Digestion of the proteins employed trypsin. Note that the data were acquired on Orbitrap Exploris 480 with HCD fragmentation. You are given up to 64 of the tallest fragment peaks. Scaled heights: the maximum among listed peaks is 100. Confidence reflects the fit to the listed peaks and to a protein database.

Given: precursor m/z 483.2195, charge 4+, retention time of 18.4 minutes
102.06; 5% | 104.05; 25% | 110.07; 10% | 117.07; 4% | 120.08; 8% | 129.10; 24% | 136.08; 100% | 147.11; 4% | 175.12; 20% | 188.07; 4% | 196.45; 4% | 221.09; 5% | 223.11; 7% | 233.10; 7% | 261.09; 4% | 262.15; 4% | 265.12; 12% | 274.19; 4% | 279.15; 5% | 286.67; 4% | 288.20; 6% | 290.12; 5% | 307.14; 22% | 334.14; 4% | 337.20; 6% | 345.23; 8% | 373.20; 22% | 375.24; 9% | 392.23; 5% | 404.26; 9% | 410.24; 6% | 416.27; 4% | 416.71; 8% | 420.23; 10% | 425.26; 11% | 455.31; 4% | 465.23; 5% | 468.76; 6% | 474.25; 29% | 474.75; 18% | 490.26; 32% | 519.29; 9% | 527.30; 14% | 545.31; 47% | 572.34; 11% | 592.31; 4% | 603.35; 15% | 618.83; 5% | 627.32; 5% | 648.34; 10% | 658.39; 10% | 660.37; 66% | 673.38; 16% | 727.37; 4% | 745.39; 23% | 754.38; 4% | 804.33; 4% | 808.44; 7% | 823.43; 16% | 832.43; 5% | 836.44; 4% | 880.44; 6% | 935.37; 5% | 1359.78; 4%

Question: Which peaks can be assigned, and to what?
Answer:
ion	m/z
imm(Y)	136.08
imm(M)	104.05
y1-H2O	129.10
y6	745.39
y6(2+)	373.20
imm(H)	110.07
y5	648.34
y3	404.26
y4	519.29
y7(2+)	416.71
a2	233.10
imm(E)	102.06
b7	935.37
y7	832.43
b2	261.09
y6-H2O	727.37
y1	147.11

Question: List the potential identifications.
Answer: MEWHYTSYSPEDTRK - 0.99

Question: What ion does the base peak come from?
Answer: m/z 136.08 represents imm(Y), namely the immonium ion of tyrosine.

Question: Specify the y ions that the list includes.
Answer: y1, y3, y4, y5, y6 and y7.